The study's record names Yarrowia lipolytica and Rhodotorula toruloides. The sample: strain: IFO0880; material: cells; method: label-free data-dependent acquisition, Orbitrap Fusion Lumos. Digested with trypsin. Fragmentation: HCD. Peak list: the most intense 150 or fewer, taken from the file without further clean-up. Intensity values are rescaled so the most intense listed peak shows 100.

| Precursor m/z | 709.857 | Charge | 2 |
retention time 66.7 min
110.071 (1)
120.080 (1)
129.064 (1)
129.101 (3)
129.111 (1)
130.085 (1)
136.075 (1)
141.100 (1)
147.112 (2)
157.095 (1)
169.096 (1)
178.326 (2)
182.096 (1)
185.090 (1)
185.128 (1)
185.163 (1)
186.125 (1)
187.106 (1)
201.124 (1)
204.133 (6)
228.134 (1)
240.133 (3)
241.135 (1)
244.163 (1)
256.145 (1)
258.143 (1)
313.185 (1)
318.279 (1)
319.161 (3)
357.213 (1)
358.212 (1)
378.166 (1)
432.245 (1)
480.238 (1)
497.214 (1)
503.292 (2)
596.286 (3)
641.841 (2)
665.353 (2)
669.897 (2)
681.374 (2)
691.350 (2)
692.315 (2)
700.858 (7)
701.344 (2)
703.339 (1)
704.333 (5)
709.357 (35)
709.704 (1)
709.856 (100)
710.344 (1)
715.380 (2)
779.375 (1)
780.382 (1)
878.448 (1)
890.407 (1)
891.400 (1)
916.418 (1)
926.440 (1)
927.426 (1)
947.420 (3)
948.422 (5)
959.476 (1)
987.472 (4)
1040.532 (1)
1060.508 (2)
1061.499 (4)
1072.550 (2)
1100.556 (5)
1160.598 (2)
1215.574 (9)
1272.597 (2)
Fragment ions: 129.101 [y1-H2O], 129.111 [a1], 130.085 [y1-NH3], 147.112 [y1], 186.125 [y2-H2O], 187.106 [y2-NH3], 204.133 [y2], 319.161 [y3], 432.245 [y4], 700.858 [precursor-H2O++], 701.344 [precursor-NH3++], 704.333 [b5], 709.856 [precursor++], 715.380 [y6], 916.418 [y7-NH3], 959.476 [a7], 987.472 [b7], 1072.550 [a8], 1100.556 [b8], 1215.574 [b9], 1272.597 [b10]
Ranking:
1. RSELW[Dioxidation]PWLDGK (strong, 85%)
2. other (very weak, 15%)
Modifications: dioxidation on W5
Monoisotopic mass: 1417.6990 Da
Share of listed intensity explained: 60%
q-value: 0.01
Neutral mass: 1417.699 Da